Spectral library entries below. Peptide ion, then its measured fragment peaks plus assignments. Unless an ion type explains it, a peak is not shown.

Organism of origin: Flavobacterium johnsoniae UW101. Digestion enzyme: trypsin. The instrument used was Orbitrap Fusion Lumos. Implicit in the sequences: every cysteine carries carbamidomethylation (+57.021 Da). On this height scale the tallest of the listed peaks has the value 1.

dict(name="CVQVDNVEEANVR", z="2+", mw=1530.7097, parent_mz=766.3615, peakList=[(133.043,0.105,"a1"),(175.119,0.065,"y1"),(200.139,0.065,"int VQ-28"),(228.134,0.082,"int VQ"),(230.077,0.030,"int DN"),(232.111,1.000,"a2"),(260.106,0.428,"b2"),(274.188,0.042,"y2"),(327.203,0.028,"int VQV"),(343.161,0.062,"int QVD"),(360.171,0.021,"a3"),(370.155,0.046,"b3-18"),(371.139,0.038,"b3-17"),(371.201,0.026,"y3-17"),(388.165,0.411,"b3"),(388.230,0.080,"y3"),(459.268,0.136,"y4"),(588.310,0.180,"y5"),(627.807,0.112,"y11-18(2+)"),(717.352,0.404,"y6"),(816.420,0.159,"y7"),(913.441,0.053,"y8-17"),(930.464,0.401,"y8"),(1028.463,0.055,"y9-17"),(1045.491,0.900,"y9"),(1126.556,0.026,"y10-18"),(1144.558,0.677,"y10"),(1254.609,0.095,"y11-18"),(1255.594,0.220,"y11-17"),(1272.617,0.553,"y11")])
Est. probability: 0.99

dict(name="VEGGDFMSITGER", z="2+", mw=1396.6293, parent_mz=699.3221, peakList=[(169.061,0.019,"int EG-18"),(175.119,0.089,"y1"),(187.072,0.023,"int EG"),(201.124,0.460,"a2"),(229.118,0.299,"b2"),(230.078,0.029,"int GGD"),(286.140,0.041,"b3"),(304.162,0.017,"y2"),(320.125,0.018,"int GDF"),(359.120,0.044,"int EGGD"),(361.184,0.087,"y3"),(377.146,0.027,"int GGDF"),(445.205,0.030,"y4-17"),(458.190,0.029,"b5"),(462.231,0.182,"y4"),(575.316,0.102,"y5"),(576.256,0.018,"y11-18(2+)"),(644.337,0.018,"y6-18"),(645.323,0.021,"y6-17"),(662.348,0.500,"y6"),(793.388,0.391,"y7"),(940.456,0.345,"y8"),(1055.482,0.116,"y9"),(1112.503,0.140,"y10"),(1151.514,0.023,"y11-18"),(1152.511,0.030,"y11-17"),(1169.525,1.000,"y11"),(1280.555,0.052,"y12-18"),(1298.571,0.100,"y12")])
Est. probability: 0.99

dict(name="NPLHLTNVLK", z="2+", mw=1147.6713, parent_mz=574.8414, peakList=[(110.071,0.133,"imm H"),(129.102,0.680,"y1-18"),(130.085,0.228,"y1-17"),(147.112,0.530,"y1"),(212.102,0.267,"b2"),(260.196,0.196,"y2"),(307.174,0.305,"b3-18"),(308.159,0.250,"b3-17"),(325.186,0.266,"b3"),(412.753,0.321,"y7(2+)"),(687.439,0.390,"y6"),(790.412,0.265,"b7"),(824.499,1.000,"y7"),(889.484,0.283,"b8")])
Est. probability: 0.99

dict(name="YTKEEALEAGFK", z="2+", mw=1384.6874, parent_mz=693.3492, peakList=[(129.102,0.768,"y1-18"),(130.086,0.058,"y1-17"),(136.075,0.262,"imm Y"),(147.112,0.187,"y1"),(212.139,0.050,"int TK-18"),(230.150,0.200,"int TK"),(237.123,0.296,"a2"),(240.134,0.083,"int KE-18"),(247.107,0.026,"b2-18"),(258.144,0.033,"int KE"),(265.118,0.114,"b2"),(276.170,0.036,"y2-18"),(294.181,0.084,"y2"),(314.170,0.043,"int EAL"),(330.129,0.024,"int EEA"),(341.181,0.027,"int TKE-18"),(351.202,0.170,"y3"),(359.192,0.048,"int TKE"),(369.177,0.049,"int KEE-18"),(375.202,0.023,"b3-18"),(387.188,0.028,"int KEE"),(393.212,0.034,"b3"),(422.239,0.336,"y4"),(443.212,0.036,"int EEAL"),(458.226,0.023,"int KEEA"),(504.245,0.065,"b4-18"),(522.255,0.159,"b4"),(533.271,0.041,"y5-18"),(551.281,0.171,"y5"),(552.782,0.104,"y10-17(2+)"),(561.295,0.479,"y10(2+)"),(602.814,0.046,"y11-18(2+)"),(611.818,0.184,"y11(2+)"),(651.297,0.051,"b5"),(664.364,0.159,"y6"),(684.346,0.085,"p-18(2+)"),(722.332,0.034,"b6"),(735.402,0.297,"y7"),(835.414,0.032,"b7"),(846.433,0.066,"y8-18"),(864.443,0.573,"y8"),(964.463,0.036,"b8"),(975.473,0.190,"y9-18"),(993.485,1.000,"y9"),(1092.516,0.043,"b10"),(1121.578,0.450,"y10"),(1222.622,0.061,"y11")])
Est. probability: 0.99